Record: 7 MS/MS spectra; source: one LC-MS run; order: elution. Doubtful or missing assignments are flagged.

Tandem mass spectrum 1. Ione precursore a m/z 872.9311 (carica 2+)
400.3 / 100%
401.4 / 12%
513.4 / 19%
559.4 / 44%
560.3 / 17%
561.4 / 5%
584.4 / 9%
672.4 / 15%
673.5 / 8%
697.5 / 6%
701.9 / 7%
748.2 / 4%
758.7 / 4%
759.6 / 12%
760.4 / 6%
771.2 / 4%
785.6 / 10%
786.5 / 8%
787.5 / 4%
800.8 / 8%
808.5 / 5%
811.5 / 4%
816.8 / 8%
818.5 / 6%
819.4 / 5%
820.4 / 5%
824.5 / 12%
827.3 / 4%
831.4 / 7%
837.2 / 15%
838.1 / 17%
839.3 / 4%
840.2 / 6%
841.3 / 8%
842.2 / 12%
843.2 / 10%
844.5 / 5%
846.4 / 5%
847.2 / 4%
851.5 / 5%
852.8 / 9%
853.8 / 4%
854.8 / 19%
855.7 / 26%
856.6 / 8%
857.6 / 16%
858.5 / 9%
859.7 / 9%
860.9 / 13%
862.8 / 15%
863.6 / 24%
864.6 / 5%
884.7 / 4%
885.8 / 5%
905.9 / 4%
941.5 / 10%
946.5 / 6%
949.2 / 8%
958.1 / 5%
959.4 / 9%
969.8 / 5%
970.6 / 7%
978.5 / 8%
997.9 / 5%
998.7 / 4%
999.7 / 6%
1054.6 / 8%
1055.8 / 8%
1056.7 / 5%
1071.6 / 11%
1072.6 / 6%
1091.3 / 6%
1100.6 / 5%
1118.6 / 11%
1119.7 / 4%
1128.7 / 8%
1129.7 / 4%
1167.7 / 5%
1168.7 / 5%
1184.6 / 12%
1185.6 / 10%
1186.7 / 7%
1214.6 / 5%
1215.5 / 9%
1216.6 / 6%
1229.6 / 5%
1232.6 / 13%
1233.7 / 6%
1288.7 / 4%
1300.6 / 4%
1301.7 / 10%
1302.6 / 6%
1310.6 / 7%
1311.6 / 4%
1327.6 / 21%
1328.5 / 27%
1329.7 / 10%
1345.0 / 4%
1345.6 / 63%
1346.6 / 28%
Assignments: none made
Proposed peptide: no reliable match

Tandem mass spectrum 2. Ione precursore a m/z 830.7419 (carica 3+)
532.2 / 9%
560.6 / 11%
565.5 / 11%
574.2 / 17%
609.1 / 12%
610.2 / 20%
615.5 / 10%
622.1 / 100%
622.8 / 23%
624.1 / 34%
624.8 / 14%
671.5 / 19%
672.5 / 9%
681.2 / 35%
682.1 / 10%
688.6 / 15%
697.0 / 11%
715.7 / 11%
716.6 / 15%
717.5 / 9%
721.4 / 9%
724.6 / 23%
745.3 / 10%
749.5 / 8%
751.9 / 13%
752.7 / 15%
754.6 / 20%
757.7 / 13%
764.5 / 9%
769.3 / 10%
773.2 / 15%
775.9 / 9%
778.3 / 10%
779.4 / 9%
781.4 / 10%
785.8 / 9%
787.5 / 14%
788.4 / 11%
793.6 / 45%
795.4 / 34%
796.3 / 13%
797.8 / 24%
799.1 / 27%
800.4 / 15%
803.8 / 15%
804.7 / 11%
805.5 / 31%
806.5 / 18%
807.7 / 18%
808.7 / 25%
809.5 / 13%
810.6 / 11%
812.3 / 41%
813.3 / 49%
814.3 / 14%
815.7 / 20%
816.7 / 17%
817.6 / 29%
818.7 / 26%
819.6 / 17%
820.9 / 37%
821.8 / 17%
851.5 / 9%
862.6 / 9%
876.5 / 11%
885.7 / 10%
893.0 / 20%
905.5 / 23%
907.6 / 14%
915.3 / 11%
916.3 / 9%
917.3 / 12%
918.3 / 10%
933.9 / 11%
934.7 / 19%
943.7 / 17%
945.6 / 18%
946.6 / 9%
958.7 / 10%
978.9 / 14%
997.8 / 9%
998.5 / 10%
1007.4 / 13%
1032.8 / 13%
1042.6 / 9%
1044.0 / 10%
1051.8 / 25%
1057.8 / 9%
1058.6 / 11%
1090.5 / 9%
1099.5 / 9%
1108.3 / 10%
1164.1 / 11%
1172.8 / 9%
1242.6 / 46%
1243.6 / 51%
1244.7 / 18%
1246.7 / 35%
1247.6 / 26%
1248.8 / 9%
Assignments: 715.7 [y12++], 805.5 [b7], 806.5 [b7 M+1], 893.0 [y15++ or b15-H2O++], 945.6 [y8], 946.6 [y8 M+1], 1058.6 [y9], 1172.8 [b20++]
Proposed peptide: SEEMQTVQQEQ[Deamidated]ILQETQALQK (outside chance, 35%); or SEEMQTVQQ[Deamidated]EQILQETQALQK (outside chance, 15%); or SEEMQTVQ[Deamidated]QEQILQETQALQK (outside chance, 10%); or SEEMQTVQQEQILQ[Deamidated]ETQALQK (outside chance, 10%)

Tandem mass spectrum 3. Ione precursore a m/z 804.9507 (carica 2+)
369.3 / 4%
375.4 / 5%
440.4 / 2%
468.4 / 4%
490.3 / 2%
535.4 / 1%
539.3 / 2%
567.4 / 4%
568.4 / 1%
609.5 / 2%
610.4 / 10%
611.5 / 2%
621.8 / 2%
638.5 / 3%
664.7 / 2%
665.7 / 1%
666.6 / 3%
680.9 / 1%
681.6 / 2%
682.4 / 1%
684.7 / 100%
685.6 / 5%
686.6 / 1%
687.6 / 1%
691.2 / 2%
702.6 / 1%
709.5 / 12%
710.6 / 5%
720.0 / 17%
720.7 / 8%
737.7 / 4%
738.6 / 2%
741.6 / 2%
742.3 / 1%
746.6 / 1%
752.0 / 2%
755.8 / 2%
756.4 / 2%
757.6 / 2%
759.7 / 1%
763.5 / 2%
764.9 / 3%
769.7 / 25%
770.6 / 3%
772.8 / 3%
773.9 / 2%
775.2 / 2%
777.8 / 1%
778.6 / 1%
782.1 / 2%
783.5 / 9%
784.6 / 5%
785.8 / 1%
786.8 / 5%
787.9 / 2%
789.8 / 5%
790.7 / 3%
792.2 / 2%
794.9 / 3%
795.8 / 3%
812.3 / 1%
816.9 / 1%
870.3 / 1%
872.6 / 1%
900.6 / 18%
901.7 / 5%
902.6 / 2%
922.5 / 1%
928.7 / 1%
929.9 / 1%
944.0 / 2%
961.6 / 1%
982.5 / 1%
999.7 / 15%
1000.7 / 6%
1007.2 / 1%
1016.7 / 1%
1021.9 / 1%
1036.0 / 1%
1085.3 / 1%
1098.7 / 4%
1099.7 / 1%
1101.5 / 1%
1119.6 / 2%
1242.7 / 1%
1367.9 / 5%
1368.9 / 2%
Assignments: 375.4 [y3], 490.3 [y4], 610.4 [b6], 611.5 [b6 M+1], 684.7 [y12++], 709.5 [b7], 710.6 [b7 M+1], 720.0 [y13++], 755.8 [y14++], 783.5 [y7-H2O], 900.6 [y8], 901.7 [y8 M+1], 999.7 [y9], 1000.7 [y9 M+1], 1098.7 [y10], 1099.7 [y10 M+1], 1367.9 [y12], 1368.9 [y12 M+1]
Proposed peptide: VAAPD[Carbamidomethyl]VVVPTLDTVR (favoured, 75%)

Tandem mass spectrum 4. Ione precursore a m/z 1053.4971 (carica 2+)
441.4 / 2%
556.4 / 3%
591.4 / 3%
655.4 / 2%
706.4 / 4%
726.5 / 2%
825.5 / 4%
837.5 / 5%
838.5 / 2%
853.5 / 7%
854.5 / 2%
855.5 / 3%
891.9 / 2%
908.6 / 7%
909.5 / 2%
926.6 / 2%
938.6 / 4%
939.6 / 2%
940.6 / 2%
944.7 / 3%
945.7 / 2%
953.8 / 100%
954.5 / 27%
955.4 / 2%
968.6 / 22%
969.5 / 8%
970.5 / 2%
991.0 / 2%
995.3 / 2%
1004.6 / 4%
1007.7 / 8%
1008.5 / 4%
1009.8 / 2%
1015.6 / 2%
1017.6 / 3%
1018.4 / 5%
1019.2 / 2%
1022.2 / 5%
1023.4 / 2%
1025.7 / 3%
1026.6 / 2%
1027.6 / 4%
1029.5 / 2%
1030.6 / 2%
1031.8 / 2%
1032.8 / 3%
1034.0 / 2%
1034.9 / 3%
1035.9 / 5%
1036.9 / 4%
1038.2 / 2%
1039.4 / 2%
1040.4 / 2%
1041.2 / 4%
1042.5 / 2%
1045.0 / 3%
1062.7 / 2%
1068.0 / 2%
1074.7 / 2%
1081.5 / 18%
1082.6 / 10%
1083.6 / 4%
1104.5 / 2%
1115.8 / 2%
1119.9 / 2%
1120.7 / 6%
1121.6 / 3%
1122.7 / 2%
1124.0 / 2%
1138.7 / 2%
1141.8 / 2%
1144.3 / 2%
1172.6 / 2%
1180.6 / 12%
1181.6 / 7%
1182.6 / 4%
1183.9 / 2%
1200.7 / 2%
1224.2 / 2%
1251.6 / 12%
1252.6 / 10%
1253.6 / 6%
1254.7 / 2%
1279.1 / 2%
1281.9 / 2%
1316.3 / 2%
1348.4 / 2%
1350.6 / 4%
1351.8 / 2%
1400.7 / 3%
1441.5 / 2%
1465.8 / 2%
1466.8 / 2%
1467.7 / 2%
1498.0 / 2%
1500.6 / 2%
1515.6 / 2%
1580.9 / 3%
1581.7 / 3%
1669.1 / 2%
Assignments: 591.4 [y5], 706.4 [y6], 837.5 [b8-H2O], 838.5 [b8-H2O M+1], 853.5 [y7], 854.5 [y7 M+1], 855.5 [b8], 908.6 [b9-H2O], 909.5 [b9-H2O M+1], 926.6 [b9], 953.8 [y17++], 968.6 [y8], 969.5 [y8 M+1], 1007.7 [b10-H2O], 1008.5 [b10-H2O M+1], 1025.7 [b10], 1081.5 [y9], 1082.6 [y9 M+1], 1120.7 [b11-H2O], 1121.6 [b11-H2O M+1], 1180.6 [y10], 1181.6 [y10 M+1], 1251.6 [y11], 1252.6 [y11 M+1], 1350.6 [y12], 1351.8 [y12 M+1], 1400.7 [b13], 1580.9 [y14], 1581.7 [y14 M+1]
Proposed peptide: TVPDIDDVAVIDFDASEER (secure, 99%)
Elemental formula: C90H140N22O36
Monoisotopic mass: 2104.9801 Da
Intensity explained: 58%
Backbone bonds with an ion: 10 of 18

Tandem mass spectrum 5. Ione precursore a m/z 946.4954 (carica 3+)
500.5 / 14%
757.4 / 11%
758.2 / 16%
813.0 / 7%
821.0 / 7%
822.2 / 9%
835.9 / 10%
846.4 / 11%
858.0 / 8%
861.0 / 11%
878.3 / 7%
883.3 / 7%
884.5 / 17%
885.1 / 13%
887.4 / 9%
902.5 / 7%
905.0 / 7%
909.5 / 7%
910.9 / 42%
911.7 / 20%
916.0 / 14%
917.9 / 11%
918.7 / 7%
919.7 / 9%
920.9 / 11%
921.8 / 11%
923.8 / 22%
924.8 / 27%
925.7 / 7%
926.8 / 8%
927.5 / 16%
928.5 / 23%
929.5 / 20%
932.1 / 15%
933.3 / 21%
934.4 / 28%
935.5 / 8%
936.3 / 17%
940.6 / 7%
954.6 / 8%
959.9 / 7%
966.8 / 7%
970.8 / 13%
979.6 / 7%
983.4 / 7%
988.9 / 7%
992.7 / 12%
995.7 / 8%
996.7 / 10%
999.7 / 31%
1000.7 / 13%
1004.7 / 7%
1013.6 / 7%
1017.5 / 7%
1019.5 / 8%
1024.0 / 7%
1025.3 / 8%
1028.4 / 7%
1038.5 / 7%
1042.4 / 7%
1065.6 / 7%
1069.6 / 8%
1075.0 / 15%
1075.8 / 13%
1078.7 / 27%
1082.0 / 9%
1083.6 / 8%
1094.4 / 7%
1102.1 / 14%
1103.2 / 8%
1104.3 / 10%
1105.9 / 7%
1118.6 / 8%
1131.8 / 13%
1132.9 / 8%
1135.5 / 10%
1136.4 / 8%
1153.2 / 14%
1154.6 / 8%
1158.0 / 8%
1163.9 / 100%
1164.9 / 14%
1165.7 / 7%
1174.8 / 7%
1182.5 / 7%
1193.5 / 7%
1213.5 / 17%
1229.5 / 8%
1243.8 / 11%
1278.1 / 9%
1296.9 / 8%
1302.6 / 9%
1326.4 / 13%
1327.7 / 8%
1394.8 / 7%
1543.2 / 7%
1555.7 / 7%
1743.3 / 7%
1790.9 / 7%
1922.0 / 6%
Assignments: 500.5 [y9++], 757.4 [y21+++], 884.5 [y8-H2O or y25+++], 902.5 [y8], 910.9 [b18-H2O++ or b18-NH3++], 919.7 [b18++], 936.3 [y17++], 992.7 [y18++], 999.7 [y9], 1000.7 [y9 M+1], 1069.6 [y20-H2O++], 1078.7 [y20++], 1135.5 [y21++], 1154.6 [a12 or y22-H2O++], 1163.9 [y22++], 1182.5 [b12], 1213.5 [y23++], 1243.8 [y11], 1278.1 [y24++], 1326.4 [y25++]
Proposed peptide: QGPEVGLGDLSEIIGKDEPPTLESTVR selected as M+1 (probable, 90%)
Elemental formula: C122H202N32O45
Monoisotopic mass: 2835.4502 Da
Intensity explained: 32%
Backbone bonds with an ion: 12 of 26

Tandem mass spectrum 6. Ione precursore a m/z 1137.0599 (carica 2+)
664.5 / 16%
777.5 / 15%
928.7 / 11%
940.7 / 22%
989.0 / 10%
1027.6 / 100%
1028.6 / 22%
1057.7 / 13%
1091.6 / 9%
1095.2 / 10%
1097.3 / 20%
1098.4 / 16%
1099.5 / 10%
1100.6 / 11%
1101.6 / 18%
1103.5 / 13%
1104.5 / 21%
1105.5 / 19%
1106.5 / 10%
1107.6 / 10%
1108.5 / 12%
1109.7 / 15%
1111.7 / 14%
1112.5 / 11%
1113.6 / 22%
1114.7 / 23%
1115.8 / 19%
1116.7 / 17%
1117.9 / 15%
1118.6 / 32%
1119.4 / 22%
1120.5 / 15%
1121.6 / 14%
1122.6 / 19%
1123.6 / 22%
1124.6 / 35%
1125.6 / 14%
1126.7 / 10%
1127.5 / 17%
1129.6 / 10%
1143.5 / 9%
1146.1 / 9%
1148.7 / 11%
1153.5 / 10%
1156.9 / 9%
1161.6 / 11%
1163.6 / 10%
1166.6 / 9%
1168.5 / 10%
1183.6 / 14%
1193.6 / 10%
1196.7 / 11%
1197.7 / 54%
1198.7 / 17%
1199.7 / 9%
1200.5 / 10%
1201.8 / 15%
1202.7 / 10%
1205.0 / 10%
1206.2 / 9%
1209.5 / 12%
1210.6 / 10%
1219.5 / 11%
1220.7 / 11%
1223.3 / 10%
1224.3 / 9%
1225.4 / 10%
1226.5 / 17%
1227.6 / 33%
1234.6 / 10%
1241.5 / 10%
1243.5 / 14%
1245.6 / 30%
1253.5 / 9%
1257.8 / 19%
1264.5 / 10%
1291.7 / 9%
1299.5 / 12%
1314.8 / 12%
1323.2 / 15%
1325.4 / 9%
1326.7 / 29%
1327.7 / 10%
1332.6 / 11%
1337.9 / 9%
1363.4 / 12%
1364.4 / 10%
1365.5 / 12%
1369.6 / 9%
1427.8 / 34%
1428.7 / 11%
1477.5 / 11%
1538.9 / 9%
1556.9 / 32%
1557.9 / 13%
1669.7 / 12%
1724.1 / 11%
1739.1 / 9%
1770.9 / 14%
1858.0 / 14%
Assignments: 664.5 [y6], 777.5 [y7], 940.7 [y8], 1027.6 [y9], 1028.6 [y9 M+1], 1114.7 [b11-H2O], 1115.8 [b11-H2O M+1], 1127.5 [precursor-H2O++], 1197.7 [y11], 1198.7 [y11 M+1], 1227.6 [b12-H2O], 1245.6 [b12], 1314.8 [b13-H2O], 1326.7 [y12], 1327.7 [y12 M+1], 1332.6 [b13], 1427.8 [y13], 1428.7 [y13 M+1], 1556.9 [y14], 1557.9 [y14 M+1], 1669.7 [y15], 1770.9 [y16], 1858.0 [y17]
Proposed peptide: EATISTLETEGISYLDSSDIK selected as M+1 (secure, 99%)
Elemental formula: C97H158N22O40
Monoisotopic mass: 2271.1006 Da
Intensity explained: 36%
Backbone bonds with an ion: 11 of 20

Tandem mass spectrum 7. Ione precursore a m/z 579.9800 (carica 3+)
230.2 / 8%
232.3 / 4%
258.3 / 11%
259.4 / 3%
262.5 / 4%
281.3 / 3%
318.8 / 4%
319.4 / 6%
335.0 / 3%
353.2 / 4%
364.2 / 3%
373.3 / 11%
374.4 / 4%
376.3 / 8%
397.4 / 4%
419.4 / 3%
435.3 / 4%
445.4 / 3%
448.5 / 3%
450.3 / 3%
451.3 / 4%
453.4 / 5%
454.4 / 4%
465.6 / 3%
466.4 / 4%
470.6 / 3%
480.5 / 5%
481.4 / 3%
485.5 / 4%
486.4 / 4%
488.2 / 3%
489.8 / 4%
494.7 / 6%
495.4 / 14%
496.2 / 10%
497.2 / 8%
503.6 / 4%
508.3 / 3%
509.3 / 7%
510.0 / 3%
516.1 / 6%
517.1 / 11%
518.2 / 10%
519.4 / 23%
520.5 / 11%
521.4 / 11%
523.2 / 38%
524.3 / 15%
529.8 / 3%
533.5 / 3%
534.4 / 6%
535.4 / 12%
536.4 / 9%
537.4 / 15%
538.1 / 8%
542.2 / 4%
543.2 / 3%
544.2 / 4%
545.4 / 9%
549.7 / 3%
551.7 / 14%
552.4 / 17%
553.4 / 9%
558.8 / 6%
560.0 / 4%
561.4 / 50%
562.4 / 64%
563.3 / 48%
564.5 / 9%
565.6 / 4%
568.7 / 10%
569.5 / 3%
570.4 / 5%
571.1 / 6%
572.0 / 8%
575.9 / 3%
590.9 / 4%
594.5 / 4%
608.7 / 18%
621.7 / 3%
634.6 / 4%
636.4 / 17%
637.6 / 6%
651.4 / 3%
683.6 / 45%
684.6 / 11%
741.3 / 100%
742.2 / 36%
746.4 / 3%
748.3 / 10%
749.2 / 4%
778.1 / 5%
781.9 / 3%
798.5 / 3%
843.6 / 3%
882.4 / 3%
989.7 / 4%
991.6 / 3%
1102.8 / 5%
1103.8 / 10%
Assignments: 230.2 [a2], 258.3 [b2], 373.3 [b3 or b6++], 376.3 [y3], 495.4 [b8++], 523.2 [y4], 524.3 [y4 M+1], 561.4 [y9++], 608.7 [b10++], 636.4 [y5], 683.6 [y11++], 741.3 [y12++], 989.7 [b8], 1102.8 [b9], 1103.8 [y9-H2O]
Proposed peptide: [Carbamidomethyl]-SLDPFKPFIIFSNR (uncertain, 60%)

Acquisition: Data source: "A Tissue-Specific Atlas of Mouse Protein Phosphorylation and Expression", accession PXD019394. Species sampled: Mus musculus. Conditions of this sample: run type: fraction series; material: brain; extract: whole proteome, in-gel tryptic digest; fraction: 1. The protease here was trypsin. Precursors were fragmented using CID; instrument: LTQ Orbitrap. Low-resolution MS/MS; allow 0.5 m/z on fragment masses.